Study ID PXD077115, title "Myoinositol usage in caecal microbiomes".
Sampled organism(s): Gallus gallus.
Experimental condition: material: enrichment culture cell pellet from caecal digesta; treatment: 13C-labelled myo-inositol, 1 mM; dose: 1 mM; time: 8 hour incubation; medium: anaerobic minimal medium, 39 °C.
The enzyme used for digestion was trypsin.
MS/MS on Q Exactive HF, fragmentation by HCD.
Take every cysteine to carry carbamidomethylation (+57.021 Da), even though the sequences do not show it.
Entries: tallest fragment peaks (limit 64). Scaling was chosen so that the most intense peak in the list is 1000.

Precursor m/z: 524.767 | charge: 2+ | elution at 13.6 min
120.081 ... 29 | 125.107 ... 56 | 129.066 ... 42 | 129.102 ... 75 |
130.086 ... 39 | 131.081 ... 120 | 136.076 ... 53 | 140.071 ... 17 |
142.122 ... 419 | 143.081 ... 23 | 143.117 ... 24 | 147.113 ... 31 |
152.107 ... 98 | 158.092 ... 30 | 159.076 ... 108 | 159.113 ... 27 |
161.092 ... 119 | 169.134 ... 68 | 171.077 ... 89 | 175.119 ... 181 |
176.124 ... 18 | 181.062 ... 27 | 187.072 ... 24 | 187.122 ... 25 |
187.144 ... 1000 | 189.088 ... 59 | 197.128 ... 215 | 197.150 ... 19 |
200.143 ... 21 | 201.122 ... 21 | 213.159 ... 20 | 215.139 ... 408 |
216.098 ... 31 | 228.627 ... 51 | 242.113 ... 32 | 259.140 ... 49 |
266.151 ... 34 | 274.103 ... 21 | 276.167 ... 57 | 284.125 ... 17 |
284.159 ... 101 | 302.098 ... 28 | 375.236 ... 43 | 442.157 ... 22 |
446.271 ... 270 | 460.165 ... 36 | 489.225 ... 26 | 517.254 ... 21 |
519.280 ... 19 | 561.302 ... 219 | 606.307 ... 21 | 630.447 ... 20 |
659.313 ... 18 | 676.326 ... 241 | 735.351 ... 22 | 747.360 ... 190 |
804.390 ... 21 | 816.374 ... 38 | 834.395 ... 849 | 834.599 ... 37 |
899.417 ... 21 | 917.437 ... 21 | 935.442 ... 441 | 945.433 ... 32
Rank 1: ITSADDAVTR
Reliability: firm
PTMs: none | Molecular formula: C42H73N13O18 | Calculated monoisotopic mass: 1047.5197 Da | Share of listed intensity explained: 75% | Cleavages seen: 9 of 9 | Source protein: Glycoprotein A33 (GPA33, A0A8V0XYU4) | Residues: 86-95 | Precursor neutral mass: 1047.519 Da
Fragment matches: 175.119 y1 +R, 276.167 y2 +T, 375.236 y3 +V, 446.271 y4 +A, 561.302 y5 +D, 676.326 y6 +D, 747.360 y7 +A, 834.395 y8 +S, 935.442 y9 +T, 215.139 b2 +IT, 158.092 y1-NH3, 259.140 y2-NH3, 917.437 y9-H2O, 197.128 b2-H2O, 284.159 b3-H2O, 187.144 a2, 131.081 int. SA-CO, 159.076 int. SA, 161.092 int. TS-CO, 171.077 int. TS-H2O, 187.072 int. AD, 189.088 int. TS, 201.122 int. VT, 274.103 int. SAD, 302.098 int. ADD, 176.124 y1 iso1